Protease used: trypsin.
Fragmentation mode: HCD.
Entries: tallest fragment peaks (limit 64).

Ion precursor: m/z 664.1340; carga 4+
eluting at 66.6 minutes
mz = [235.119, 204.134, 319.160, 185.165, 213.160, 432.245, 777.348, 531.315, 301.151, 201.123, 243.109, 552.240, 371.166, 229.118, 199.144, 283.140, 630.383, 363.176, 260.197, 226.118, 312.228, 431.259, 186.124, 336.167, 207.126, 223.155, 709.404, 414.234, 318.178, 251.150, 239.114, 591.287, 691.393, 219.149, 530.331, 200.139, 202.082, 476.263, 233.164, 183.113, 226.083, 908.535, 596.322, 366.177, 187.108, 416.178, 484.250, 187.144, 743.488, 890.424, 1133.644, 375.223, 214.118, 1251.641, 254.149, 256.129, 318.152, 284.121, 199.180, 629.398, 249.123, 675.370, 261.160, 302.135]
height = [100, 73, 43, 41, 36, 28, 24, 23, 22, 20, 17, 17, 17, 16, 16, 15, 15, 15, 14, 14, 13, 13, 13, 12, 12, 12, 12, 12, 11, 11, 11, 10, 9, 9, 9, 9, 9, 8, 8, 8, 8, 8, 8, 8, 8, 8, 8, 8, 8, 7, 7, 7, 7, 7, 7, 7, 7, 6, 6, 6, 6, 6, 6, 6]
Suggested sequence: AKPHTIFLPQHIDADLILVVLN[Deamidated]GK
Estimated probability: 85%
PTMs: deamidation on N22 | Molecular formula: C124H201N31O33 | Calculated mass: 2652.5003 Da | Error: +2.5 ppm | Bonds covered: 8 of 23 | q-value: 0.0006 | Precursor neutral mass: 2652.507 Da
Peak identities:
| m/z | ion |
|---|---|
| 183.113 | b2-NH3 |
| 186.124 | y2-H2O |
| 187.108 | y2-NH3 |
| 200.139 | b2 |
| 204.134 | y2 |
| 301.151 | y3-H2O |
| 302.135 | y3-NH3 |
| 312.228 | int. LVV |
| 319.160 | y3 |
| 336.167 | int. PHT |
| 363.176 | int. PQH |
| 366.177 | int. HID |
| 414.234 | y4-H2O |
| 432.245 | y4 |
| 476.263 | int. LPQH |
| 531.315 | y5 |
| 591.287 | int. PQHID |
| 596.322 | int. PHTIF |
| 630.383 | y6 |
| 709.404 | int. PHTIFL |
| 908.535 | b8 |
| 1133.644 | b10 |